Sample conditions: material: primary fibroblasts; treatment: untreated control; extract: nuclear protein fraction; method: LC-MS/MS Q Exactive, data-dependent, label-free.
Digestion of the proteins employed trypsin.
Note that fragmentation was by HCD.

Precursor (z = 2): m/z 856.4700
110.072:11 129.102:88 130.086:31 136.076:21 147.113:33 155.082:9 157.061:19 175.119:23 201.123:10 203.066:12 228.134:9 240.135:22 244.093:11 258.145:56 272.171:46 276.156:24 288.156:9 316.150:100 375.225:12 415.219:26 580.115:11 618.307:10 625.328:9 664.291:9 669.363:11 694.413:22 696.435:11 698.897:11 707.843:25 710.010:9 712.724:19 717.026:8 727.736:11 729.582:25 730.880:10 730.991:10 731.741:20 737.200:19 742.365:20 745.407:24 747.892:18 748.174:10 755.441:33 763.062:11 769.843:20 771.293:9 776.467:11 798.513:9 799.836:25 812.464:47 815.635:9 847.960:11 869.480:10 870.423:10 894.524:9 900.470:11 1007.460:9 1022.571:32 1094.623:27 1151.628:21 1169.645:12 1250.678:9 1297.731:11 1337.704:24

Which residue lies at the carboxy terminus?
K = lysine.

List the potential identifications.
SDIVQLRGPKNEVEK [0.99]

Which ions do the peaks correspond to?
y1 at 147.113, y2 at 276.156, y3 at 375.225, y5 at 618.307, y8 at 900.470, y11 at 1297.731, y12(2+) at 698.897, y13(2+) at 755.441, b2 at 203.066, b3 at 316.150, b4 at 415.219, b7 at 812.464, b8 at 869.480, b10 at 1094.623, b12 at 1337.704, b12(2+) at 669.363, y1-H2O at 129.102, y1-NH3 at 130.086, y2-H2O at 258.145, a3 at 288.156, precursor-NH3(2+) at 847.960, internal GP at 155.082, internal VQ at 228.134, internal NE at 244.093

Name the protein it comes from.
Vigilin (HDLBP, Q00341), residues 551 to 565.